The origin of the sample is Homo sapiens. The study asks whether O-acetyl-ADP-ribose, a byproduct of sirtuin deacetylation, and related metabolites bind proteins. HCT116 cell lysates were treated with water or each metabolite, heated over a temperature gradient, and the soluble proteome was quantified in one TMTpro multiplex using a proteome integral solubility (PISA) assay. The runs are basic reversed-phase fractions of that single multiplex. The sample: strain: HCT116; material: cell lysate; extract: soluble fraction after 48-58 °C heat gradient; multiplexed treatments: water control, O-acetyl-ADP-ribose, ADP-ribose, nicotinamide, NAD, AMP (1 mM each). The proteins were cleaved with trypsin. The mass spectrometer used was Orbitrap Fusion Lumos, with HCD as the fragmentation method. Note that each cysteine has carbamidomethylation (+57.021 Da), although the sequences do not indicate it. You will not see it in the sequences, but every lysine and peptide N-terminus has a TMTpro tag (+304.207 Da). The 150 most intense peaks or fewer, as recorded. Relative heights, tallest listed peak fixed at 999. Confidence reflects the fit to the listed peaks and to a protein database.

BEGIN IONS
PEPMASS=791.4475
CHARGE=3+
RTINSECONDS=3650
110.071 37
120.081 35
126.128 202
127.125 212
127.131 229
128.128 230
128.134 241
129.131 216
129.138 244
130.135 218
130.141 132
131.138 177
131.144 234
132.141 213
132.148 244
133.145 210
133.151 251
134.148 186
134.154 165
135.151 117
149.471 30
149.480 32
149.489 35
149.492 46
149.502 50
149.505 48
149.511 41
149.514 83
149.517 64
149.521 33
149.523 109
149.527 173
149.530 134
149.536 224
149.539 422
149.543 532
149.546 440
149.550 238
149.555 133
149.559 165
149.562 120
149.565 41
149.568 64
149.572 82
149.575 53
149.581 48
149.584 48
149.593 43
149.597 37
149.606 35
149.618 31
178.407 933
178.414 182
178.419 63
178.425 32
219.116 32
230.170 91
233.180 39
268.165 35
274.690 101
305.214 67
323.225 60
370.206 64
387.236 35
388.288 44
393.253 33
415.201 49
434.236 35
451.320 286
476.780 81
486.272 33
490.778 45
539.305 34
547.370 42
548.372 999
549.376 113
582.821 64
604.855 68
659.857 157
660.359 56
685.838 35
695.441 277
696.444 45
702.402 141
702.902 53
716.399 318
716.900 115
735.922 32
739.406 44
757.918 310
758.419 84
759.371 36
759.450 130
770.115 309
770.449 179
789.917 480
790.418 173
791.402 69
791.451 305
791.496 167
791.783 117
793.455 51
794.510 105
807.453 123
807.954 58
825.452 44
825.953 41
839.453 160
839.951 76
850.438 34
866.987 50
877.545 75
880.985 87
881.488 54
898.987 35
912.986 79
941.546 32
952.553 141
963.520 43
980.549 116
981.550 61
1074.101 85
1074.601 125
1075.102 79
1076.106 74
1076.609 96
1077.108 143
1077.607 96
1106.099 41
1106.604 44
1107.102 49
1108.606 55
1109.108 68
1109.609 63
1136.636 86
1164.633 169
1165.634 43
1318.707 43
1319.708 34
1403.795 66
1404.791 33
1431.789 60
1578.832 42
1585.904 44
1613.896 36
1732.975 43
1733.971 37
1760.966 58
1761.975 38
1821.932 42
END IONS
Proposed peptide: YRDQIPSPGLM(ox)VFPK
Probability: 99%
Molecular formula: C97[13C]14H176N22[15N]4O28S
Calculated mass: 2371.3219 Da
Precursor error: -0.5 ppm
Share of listed intensity explained: 51%
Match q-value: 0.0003
Source protein: Sodium/potassium-transporting ATPase subunit beta-3 (ATP1B3, P54709)
What each peak is:
451.320,y1
548.372,y2
274.690,y2^2
695.441,y3
794.510,y4
941.546,y5
604.855,y8^2
739.406,b3
370.206,b3^2
434.236,b4^2
980.549,b5
490.778,b5^2
539.305,b6^2
1164.633,b7
582.821,b7^2
1318.707,b9
659.857,b9^2
1431.789,b10
716.399,b10^2
1578.832,b11
839.453,b12^2
912.986,b13^2
877.545,y5-64
850.438,b4-17
963.520,b5-17
1613.896,b12-64
1760.966,b13-64
952.553,a5
1136.636,a7
1403.795,a10
770.115,parent-64^3
791.451,parent^3
268.165,int PGL
415.201,int PGLM(ox)
120.081,imm F
305.214,tag ion
126.128,tag reporter
127.125,tag reporter
127.131,tag reporter
128.128,tag reporter
128.134,tag reporter
129.131,tag reporter
129.138,tag reporter
130.135,tag reporter
130.141,tag reporter
131.138,tag reporter
131.144,tag reporter
132.141,tag reporter
132.148,tag reporter
133.145,tag reporter
133.151,tag reporter
134.148,tag reporter
134.154,tag reporter
135.151,tag reporter
549.376,y2 iso1
660.359,b9^2 iso1
696.444,y3 iso1
716.900,b10^2 iso1
770.449,parent-64^3 iso1
791.783,parent^3 iso1
839.951,b12^2 iso1
981.550,b5 iso1
1165.634,b7 iso1
1319.708,b9 iso1
1404.791,a10 iso1
1761.975,b13-64 iso1